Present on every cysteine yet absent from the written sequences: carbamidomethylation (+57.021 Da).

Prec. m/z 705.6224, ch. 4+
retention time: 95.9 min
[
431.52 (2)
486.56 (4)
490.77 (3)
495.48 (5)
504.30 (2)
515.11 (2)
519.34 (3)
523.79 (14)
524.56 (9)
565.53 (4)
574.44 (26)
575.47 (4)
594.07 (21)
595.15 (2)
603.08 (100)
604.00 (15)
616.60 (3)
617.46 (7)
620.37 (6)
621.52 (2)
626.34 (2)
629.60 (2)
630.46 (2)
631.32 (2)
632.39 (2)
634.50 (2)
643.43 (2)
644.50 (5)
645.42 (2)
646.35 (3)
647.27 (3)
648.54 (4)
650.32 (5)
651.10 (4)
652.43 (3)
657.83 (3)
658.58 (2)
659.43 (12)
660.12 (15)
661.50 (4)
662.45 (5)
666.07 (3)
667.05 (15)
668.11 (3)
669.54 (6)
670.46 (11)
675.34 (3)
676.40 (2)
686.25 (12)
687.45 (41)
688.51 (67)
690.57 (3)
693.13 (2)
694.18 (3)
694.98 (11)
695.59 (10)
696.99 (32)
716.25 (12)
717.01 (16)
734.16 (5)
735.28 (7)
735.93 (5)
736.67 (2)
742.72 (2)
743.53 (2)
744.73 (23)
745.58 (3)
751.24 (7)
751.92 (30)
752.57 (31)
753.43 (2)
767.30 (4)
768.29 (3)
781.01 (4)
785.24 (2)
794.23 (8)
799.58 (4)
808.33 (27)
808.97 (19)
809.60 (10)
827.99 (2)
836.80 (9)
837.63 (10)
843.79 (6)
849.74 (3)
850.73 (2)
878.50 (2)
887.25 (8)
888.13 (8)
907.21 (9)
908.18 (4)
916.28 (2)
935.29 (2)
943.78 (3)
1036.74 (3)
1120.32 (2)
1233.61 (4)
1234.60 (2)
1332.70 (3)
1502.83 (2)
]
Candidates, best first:
1. SGETEDTTIADLVVALGTGQIKTGSLSR [99%]
Theoretical neutral mass: 2818.4560 Da; Precursor error: +1.6 ppm; Matched intensity: 37%; Backbone bonds with an ion: 9 of 27; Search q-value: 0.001; Organism: Borreliella burgdorferi; Precursor neutral mass: 2818.460 Da; Stretches of unproven order: S1-I9, A10-L12, T18-K22, G24-R28
Marked peaks:
519.34	y5
523.79	y10(2+) or y16-18(3+)
574.44	y11(2+)
603.08	y12(2+)
620.37	y6
621.52	y6+i
659.43	y13(2+)
667.05	b13(2+) or y20(3+)
694.98	y14(2+)
716.25	b14(2+)
744.73	y15(2+)
751.92	b15(2+)
794.23	y16(2+)
808.33	b16(2+)
836.80	b17(2+)
907.21	b19-18(2+)
943.78	y19(2+)
1233.61	b12
1234.60	b12+i
1332.70	b13
1502.83	b15

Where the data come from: organism=Borreliella burgdorferi. The sample: run type: fraction series; strain: B31-5A4; material: cell lysate; medium: BSK-II medium; extract: glycerol gradient 10-40% fraction; fraction: fraction 7. The enzyme used for digestion was trypsin. The instrument in this experiment was LTQ Orbitrap Velos; ions were fragmented by CID. MS2 resolution: low (0.5 m/z tolerance).